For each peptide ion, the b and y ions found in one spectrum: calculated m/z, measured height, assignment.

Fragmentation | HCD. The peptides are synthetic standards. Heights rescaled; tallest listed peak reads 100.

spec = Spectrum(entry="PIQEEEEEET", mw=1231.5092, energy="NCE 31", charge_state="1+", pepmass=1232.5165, mass_to_charge=[211.144, 339.203, 468.245, 597.288, 726.330, 855.373, 984.416, 1113.458], I=[35, 100, 75, 54, 58, 49, 39, 14], ion=["b2", "b3", "b4", "b5", "b6", "b7", "b8", "b9"])

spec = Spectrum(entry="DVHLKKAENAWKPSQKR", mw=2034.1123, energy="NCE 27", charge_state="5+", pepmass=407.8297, mass_to_charge=[175.119, 215.103, 303.214, 308.182, 310.515, 334.194, 352.162, 361.221, 372.230, 396.740, 431.272, 438.902, 461.261, 465.269, 474.261, 481.600, 500.788, 518.305, 524.299, 535.623, 553.801, 557.809, 561.993, 593.341, 615.357, 622.331, 646.841, 657.849, 721.897, 743.452], I=[32, 9, 23, 91, 7, 14, 34, 5, 55, 5, 11, 11, 27, 36, 5, 14, 20, 34, 11, 5, 11, 25, 9, 2, 100, 7, 5, 7, 5, 5], ion=["y1", "b2", "y2", "y5 2+", "y7 3+", "y8 3+", "b3", "b6 2+", "y6 2+", "b7 2+", "y3", "y11 3+", "b8 2+", "y7 2+", "b12 3+", "y12 3+", "y8 2+", "y4", "y13 3+", "b14 3+", "b10 2+", "y9 2+", "y14 3+", "b5", "y5", "y10 2+", "b11 2+", "y11 2+", "y12 2+", "y6"])

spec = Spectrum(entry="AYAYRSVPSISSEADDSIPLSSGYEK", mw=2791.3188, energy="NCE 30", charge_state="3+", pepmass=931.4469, mass_to_charge=[147.113, 235.108, 276.155, 439.219, 440.724, 496.240, 583.272, 625.309, 670.304, 712.341, 811.410, 880.441, 993.525, 995.495, 1080.557, 1108.579, 1195.584, 1282.643, 1310.611, 1381.648, 1411.685], I=[2, 5, 2, 2, 8, 7, 10, 2, 19, 5, 37, 100, 7, 9, 14, 15, 12, 2, 7, 5, 3], ion=["y1", "b2", "y2", "y3", "y8 2+", "y4", "y5", "b5", "y6", "b6", "b7", "y8", "y9", "b9", "y10", "b10", "y11", "b12", "y12", "y13", "b13"])

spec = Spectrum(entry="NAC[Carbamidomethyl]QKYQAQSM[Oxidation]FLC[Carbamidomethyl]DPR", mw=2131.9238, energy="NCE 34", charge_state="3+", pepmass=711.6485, mass_to_charge=[175.119, 186.087, 272.172, 346.118, 482.719, 547.229, 660.313, 765.335, 807.382, 893.393, 894.414, 954.417, 964.431, 1041.449, 1092.489, 1240.545], I=[9, 6, 100, 4, 1, 7, 5, 3, 9, 3, 2, 2, 2, 3, 1, 1], ion=["y1", "b2", "y2", "b3", "b8 2+", "y4", "y5", "b6", "y6", "b7", "y14 2+", "y7", "b8", "y8", "b9", "y10"])

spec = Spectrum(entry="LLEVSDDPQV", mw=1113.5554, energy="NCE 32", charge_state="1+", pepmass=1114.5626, mass_to_charge=[227.175, 246.145, 343.198, 356.218, 455.286, 458.225, 660.284, 772.372], I=[37, 13, 100, 53, 12, 10, 5, 9], ion=["b2", "y2", "y3", "b3", "b4", "y4", "y6", "b7"])